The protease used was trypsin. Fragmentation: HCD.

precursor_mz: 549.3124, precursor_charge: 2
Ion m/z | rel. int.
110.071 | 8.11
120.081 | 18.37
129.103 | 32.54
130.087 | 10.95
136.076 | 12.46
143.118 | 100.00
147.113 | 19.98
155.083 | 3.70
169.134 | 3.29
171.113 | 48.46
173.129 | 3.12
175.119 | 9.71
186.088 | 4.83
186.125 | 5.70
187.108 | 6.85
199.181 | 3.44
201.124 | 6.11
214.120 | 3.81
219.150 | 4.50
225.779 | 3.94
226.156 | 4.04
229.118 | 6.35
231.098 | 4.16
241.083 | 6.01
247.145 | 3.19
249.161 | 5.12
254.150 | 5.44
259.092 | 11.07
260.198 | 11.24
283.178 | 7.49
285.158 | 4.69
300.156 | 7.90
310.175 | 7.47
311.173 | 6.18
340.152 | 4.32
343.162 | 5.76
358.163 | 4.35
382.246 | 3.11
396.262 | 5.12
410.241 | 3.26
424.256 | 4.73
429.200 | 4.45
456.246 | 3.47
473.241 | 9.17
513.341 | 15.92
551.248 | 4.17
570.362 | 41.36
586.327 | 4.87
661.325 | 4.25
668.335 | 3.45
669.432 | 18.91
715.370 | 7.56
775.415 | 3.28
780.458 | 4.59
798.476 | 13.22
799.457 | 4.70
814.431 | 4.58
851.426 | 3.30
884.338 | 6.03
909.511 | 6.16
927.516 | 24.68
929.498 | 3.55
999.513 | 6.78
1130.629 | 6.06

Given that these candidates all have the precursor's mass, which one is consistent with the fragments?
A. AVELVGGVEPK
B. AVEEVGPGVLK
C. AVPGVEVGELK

Result: B, AVEEVGPGVLK.

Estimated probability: 99%
Peak assignments:
147.113	y1
260.198	y2
513.341	y5
570.362	y6
669.432	y7
798.476	y8
927.516	y9
171.113	b2
300.156	b3
429.200	b4
129.103	y1-H2O
130.087	y1-NH3
780.458	y8-H2O
909.511	y9-H2O
143.118	a2
155.083	internal GP
201.124	internal VE-CO
229.118	internal VE
231.098	internal EE-CO
241.083	internal EE-H2O
254.150	internal VGP
259.092	internal EE
311.173	internal VGPG
340.152	internal VEE-H2O
358.163	internal VEE